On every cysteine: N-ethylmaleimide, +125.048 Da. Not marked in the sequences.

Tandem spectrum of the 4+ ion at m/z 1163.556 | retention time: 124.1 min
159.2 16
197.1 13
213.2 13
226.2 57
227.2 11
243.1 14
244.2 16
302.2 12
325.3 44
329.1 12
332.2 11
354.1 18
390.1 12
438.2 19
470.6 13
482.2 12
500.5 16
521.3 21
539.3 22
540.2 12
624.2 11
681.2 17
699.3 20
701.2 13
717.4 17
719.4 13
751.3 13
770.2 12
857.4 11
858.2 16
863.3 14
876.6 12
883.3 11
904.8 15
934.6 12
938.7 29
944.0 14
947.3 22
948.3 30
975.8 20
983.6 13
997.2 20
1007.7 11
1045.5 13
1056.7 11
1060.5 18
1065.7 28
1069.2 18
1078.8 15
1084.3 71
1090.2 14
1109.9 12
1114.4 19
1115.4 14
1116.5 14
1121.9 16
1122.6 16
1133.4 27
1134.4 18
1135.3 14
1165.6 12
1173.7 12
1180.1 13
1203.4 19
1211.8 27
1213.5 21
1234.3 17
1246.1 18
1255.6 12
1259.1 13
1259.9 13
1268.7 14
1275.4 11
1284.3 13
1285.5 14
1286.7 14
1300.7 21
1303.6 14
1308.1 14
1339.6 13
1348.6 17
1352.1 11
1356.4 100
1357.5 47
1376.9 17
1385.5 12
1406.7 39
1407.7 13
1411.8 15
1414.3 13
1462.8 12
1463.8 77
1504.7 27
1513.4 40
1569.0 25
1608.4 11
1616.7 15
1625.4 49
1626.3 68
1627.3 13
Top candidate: [Acetyl]-EAM[Oxidation]QQADDWLGVPQVITPEEIIHPDVDEHSVMTYLSQFPK [favoured]
Peak identities: 1356.4 y23++; 1084.3 y28+++ or b19++; 226.2 y2-H2O; 1625.4 y28++; 1406.7 y24++; 1065.7 y18++; 1133.4 b9; 947.3 b8; 1213.5 y10; 1300.7 y11; 699.3 b6-H2O; 997.2 y17++; 1114.4 y9; 1134.4 b9 iso1; 717.4 b6; 159.2 imm. W; 244.2 y2; 1285.5 b11-H2O; 243.1 b2; 1303.6 b11; 1115.4 y9 iso1; 1286.7 b11-H2O iso1; 719.4 y6; 983.6 y8; 1385.5 b12-NH3; 390.1 b3

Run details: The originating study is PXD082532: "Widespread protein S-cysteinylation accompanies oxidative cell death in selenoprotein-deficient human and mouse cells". Organisms in this study: Homo sapiens and Mus musculus. Experimental condition: extract: in-gel tryptic digest. The protease used was trypsin. Instrument: Orbitrap Fusion Lumos; fragmentation: HCD. The fragment scans are low resolution (about ±0.5 m/z).